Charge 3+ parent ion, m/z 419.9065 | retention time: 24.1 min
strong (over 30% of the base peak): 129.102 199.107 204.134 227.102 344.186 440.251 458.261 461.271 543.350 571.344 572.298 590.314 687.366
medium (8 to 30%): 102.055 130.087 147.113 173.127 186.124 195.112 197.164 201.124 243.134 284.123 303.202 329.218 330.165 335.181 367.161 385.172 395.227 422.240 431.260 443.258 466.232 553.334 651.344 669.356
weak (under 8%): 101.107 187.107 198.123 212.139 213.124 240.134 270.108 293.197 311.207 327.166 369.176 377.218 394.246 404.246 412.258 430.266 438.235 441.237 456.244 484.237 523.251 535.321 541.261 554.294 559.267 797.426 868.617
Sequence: KSLEIPEGTVGK (high)
Mods: none
Chemical formula: C55H96N14O19
Theoretical neutral mass: 1256.6976 Da
Precursor error: +0.0 ppm
Share of listed intensity explained: 86%
Bonds covered: 9 of 11
Neutral mass: 1256.698 Da
Stretches of unproven order: K1-L3
Ion assignments:
147.113,y1
204.134,y2
303.202,y3
404.246,y4
461.271,y5
590.314,y6
687.366,y7
344.186,y7^2
329.218,b3
458.261,b4
571.344,b5
129.102,y1-H2O
130.087,y1-NH3
186.124,y2-H2O
187.107,y2-NH3
443.258,y5-H2O
572.298,y6-H2O
669.356,y7-H2O
335.181,y7-H2O^2
456.244,y9-H2O^2
198.123,b2-H2O
199.107,b2-NH3
311.207,b3-H2O
440.251,b4-H2O
441.237,b4-NH3
553.334,b5-H2O
101.107,a1
430.266,a4
543.350,a5
173.127,int SL-CO
201.124,int SL
227.102,int PE
243.134,int LE
284.123,int PEG
330.165,int SLE
385.172,int PEGT
484.237,int PEGTV
541.261,int PEGTVG
102.055,immonium E

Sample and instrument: The origin of the sample is Sordaria macrospora. Recorded for this sample: strain: R19027 (wild type); genotype: wild type; genome: PRJNA391581; material: mycelium; time: 7 days; medium: BMM liquid medium; method: trypsin digestion, pH 8. Proteolysis: trypsin.